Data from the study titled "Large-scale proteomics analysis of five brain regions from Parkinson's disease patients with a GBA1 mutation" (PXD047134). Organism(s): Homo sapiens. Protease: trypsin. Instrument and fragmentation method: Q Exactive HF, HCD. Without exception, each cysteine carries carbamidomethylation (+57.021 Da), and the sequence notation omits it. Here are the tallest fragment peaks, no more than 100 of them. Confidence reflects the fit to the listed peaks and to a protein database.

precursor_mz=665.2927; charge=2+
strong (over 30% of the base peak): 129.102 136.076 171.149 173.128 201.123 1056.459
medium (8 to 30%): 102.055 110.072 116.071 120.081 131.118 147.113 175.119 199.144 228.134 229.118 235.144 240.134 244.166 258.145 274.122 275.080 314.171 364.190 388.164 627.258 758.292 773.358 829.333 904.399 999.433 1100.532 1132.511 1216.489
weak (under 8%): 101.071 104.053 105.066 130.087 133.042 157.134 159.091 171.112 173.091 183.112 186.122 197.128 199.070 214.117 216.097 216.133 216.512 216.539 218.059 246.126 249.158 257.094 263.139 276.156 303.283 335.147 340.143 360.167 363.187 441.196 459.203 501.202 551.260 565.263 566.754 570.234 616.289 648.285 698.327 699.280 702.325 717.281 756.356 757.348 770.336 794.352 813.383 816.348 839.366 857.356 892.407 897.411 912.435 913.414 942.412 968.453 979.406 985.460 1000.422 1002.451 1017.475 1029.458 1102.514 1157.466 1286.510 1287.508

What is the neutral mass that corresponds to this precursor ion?
In daltons, 1328.571, from (m/z − 1.00728) × 2.

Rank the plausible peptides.
ICGGLAMYECR
Confidence: 99%

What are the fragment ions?
102.055: immonium E | 104.053: immonium M | 133.042: immonium C(cam) | 136.076: immonium Y | 175.119: y1 | 228.134: internal GGL | 246.126: a2 | 274.122: b2 | 275.080: internal CGG | 335.147: y2 | 360.167: a4 | 388.164: b4 | 627.258: y4 | 758.292: y5 | 829.333: y6 | 942.412: y7 | 999.433: y8 | 1056.459: y9 | 1216.489: y10
Probable co-eluting peptide: VVDLMAHMASKE (2+), giving 199.144: b2 | 276.156: y2 | 314.171: b3 | 363.187: y3 | 565.263: y5 | 702.325: y6 | 773.358: y7 | 904.399: y8 | 1132.511: y10